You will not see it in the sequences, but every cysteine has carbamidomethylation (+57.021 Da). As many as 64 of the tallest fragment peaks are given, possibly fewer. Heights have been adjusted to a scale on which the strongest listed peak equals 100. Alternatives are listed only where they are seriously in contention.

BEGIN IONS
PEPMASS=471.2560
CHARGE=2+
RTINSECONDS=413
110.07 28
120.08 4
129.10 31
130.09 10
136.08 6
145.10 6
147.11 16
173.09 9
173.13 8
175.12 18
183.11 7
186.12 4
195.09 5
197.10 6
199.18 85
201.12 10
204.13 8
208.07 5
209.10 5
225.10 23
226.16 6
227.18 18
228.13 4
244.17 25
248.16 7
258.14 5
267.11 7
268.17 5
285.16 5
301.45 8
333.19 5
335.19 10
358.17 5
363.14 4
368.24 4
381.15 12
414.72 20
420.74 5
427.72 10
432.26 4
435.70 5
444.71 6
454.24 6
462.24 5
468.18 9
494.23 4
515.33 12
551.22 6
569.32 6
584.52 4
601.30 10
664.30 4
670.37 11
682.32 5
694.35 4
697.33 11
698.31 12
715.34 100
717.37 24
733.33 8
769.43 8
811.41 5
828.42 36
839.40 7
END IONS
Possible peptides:
1) LLNEHSTK (99%)
Precursor error: -0.4 ppm | Explained intensity: 63% | Bond coverage: 6 of 7 | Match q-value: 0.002 | Taxon: Danio rerio | Observed mass: 940.497 Da | Residues whose order the peaks leave open: E4-H5
Fragment assignments: 147.11: y1 | 248.16: y2 | 335.19: y3 | 601.30: y5 | 715.34: y6 | 358.17: y6^2 | 828.42: y7 | 414.72: y7^2 | 227.18: b2 | 694.35: b6 | 129.10: y1-H2O | 130.09: y1-NH3 | 454.24: y4-H2O | 697.33: y6-H2O | 698.31: y6-NH3 | 811.41: y7-NH3 | 199.18: a2 | 462.24: prec-H2O^2 | 197.10: int(HS-CO) | 225.10: int(HS) | 228.13: int(LN) | 267.11: int(EH) | 363.14: int(NEH-H2O) | 381.15: int(NEH) | 468.18: int(NEHS) | 494.23: int(LNEH) | 110.07: H immonium

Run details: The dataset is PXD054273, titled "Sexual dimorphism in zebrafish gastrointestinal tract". Taxonomy: Danio rerio. GI tract homogenized in 1% SDS with sonication; proteins run ~2 cm into 12% SDS-PAGE, in-gel reduction, alkylation and trypsin digestion; peptides extracted with formic acid/acetonitrile; label-free LC-MS/MS on Q Exactive HF. Sample details: material: gastrointestinal tract. Peptides were produced with trypsin as the protease. Acquisition details: instrument Q Exactive HF, fragmentation HCD.